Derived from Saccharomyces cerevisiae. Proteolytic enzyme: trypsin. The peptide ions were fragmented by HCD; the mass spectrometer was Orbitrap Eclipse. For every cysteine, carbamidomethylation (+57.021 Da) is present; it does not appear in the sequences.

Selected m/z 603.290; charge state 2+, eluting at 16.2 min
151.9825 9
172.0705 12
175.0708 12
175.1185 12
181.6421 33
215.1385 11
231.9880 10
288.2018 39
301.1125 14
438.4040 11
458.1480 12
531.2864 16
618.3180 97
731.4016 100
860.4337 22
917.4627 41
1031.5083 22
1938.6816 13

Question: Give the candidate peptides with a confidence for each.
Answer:
- SSNGEISQDLR (99%)

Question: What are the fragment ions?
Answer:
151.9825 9 n/a
172.0705 12 internal NG
175.0708 12 b2
175.1185 12 y1
181.6421 33 n/a
215.1385 11 n/a
231.9880 10 n/a
288.2018 39 y2
301.1125 14 internal NGE
438.4040 11 n/a
458.1480 12 b5-NH3
531.2864 16 y4
618.3180 97 y5
731.4016 100 y6
860.4337 22 n/a
917.4627 41 y8
1031.5083 22 y9
1938.6816 13 n/a

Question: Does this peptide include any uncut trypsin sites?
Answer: None present.